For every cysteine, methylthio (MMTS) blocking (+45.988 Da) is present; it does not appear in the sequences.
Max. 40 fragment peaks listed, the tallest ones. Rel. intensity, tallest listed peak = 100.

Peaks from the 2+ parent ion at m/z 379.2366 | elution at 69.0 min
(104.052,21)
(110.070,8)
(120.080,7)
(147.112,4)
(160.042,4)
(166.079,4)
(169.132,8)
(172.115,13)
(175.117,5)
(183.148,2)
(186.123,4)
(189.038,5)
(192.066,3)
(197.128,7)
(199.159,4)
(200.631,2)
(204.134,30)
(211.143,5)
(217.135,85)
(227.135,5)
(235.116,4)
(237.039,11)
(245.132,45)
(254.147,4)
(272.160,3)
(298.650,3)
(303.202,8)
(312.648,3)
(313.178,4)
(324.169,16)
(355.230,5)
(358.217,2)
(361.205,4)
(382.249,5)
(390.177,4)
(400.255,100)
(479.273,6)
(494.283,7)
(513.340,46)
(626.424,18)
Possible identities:
1. MLIPVGK (very strong)
PTMs: none | Formula: C35H64N8O8S | Calculated mass: 756.4568 Da | Matched intensity: 75% | Cleavages seen: 6 of 6 | From protein: Protein-L-isoaspartate(D-aspartate) O-methyltransferase (HPBE_LOCUS8497, A0A3P7ZFG4) | Measured neutral mass: 756.459 Da
Assigned peaks: [(104.052, "imm M"), (147.112, "y1"), (169.132, "internal PV-CO"), (183.148, "internal IP-CO"), (186.123, "y2-H2O"), (197.128, "internal PV"), (200.631, "y4^2"), (204.134, "y2"), (211.143, "internal IP"), (217.135, "a2"), (245.132, "b2"), (254.147, "internal PVG"), (303.202, "y3"), (358.217, "b3"), (400.255, "y4"), (513.340, "y5"), (626.424, "y6")]

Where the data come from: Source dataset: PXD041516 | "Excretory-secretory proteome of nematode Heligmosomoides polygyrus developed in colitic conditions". Sample origin: Heligmosomoides polygyrus bakeri. The sample: material: excretory-secretory products; time: L4 stage (6 days post infection). Cleavage enzyme: trypsin. Data were collected on LTQ Orbitrap Elite.